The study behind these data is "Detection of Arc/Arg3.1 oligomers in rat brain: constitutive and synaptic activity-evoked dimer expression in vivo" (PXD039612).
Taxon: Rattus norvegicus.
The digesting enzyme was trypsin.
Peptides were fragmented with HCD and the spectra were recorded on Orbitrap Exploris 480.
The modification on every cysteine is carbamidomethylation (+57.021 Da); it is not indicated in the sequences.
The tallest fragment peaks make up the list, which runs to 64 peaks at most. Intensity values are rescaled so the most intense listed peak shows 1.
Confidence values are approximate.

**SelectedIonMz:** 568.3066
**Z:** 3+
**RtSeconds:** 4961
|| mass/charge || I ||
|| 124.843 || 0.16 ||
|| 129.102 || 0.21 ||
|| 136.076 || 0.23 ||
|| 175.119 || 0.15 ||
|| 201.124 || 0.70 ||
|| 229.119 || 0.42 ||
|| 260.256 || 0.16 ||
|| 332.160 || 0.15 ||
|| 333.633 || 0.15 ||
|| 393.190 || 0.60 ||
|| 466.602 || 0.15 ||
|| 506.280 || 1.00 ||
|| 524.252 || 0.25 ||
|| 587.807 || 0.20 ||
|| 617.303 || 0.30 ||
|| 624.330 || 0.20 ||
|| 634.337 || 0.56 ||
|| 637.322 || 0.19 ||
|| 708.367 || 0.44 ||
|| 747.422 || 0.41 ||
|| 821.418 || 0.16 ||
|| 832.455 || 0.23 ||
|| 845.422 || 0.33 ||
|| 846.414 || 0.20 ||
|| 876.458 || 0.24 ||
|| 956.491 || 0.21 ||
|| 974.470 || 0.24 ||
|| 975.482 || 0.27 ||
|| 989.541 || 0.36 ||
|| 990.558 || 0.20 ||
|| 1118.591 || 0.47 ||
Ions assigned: {"175.119": "y1", "201.124": "a2", "229.119": "b2", "393.190": "y3", "506.280": "y4", "617.303": "y5-NH3", "634.337": "y5", "747.422": "y6", "876.458": "y7", "956.491": "b8", "989.541": "y8", "1118.591": "y9"}
Peptide matches:
- LDVEKELELQISMR [0.99]
Molecular formula: C73H127N19O25S
Calculated mass: 1701.8971 Da
Error: +0.5 ppm
From protein: Protein RUFY3 (Rufy3, Q5FVJ0)
Position in protein: 357-370
Taxon: Rattus norvegicus
Observed mass: 1701.898 Da
Residues the ladder does not order: L1-D2, V3-K5, S12-M13